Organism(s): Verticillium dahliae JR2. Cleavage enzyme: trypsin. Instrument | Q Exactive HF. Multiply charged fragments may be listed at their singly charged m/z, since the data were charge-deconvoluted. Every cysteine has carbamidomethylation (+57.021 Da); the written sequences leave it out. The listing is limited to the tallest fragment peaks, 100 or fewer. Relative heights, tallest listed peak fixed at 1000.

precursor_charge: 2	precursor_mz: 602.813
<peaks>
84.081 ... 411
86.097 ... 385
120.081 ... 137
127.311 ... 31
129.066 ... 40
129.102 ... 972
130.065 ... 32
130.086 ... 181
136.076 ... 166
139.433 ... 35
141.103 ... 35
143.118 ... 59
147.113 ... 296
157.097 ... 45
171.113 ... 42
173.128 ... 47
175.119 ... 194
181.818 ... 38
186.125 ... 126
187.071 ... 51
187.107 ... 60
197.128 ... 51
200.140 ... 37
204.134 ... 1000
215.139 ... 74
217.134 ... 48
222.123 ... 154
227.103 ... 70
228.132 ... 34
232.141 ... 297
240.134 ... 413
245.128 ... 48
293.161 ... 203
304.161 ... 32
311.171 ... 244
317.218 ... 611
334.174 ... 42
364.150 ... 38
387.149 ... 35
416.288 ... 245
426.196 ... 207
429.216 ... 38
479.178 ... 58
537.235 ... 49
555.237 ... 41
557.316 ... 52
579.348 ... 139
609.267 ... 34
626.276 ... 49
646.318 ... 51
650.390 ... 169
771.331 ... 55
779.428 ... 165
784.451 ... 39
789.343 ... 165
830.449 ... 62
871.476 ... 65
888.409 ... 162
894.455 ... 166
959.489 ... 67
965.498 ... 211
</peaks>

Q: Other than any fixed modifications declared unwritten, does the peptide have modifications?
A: Yes, the peptide carries cyclisation to pyroglutamate on the N-terminus.

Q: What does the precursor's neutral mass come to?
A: 1203.611 Da, which is the difference m/z − 1.00728 multiplied by 2.

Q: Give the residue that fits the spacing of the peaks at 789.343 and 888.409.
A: Observed difference: 99.066. Matching residue: valine (V). Residue mass: 99.068.

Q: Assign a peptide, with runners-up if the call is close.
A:
#1 [-17.0265]-QKADEAYVIGK (confidence 0.99)

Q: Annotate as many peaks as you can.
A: y1 (147.113) | y2 (204.134) | y3 (317.218) | y4 (416.288) | y5 (579.348) | y6 (650.390) | y7 (779.428) | y8 (894.455) | y9 (965.498) | b2 (240.134) | b3 (311.171) | b4 (426.196) | b5 (555.237) | b6 (626.276) | b7 (789.343) | b8 (888.409) | y1-H2O (129.102) | y1-NH3 (130.086) | y2-H2O (186.125) | y2-NH3 (187.107) | b2-H2O (222.123) | b3-H2O (293.161) | b5-H2O (537.235) | b7-H2O (771.331) | internal-IG-CO (143.118) | internal-IG (171.113) | internal-AD (187.071) | internal-KA (200.140) | internal-AYV (334.174) | internal-EAY (364.150) | internal-ADEA (387.149) | internal-DEAY (479.178) | K-NH3 immonium (84.081) | L/I immonium (86.097) | Y immonium (136.076)

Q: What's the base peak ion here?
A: m/z: 204.134 | Ion: y2 | Description: the last 2 residues (GK), charge 1+

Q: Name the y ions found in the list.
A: y1, y2, y3, y4, y5, y6, y7, y8 and y9.

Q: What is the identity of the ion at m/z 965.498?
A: m/z 965.498 is identified as y9, representing the last 9 residues (ADEAYVIGK), charge 1+.

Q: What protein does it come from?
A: Pyruvate carboxylase (BJF96_g10125, A0AA45AGV3), residues 78 to 88 (shared; other genes: 1).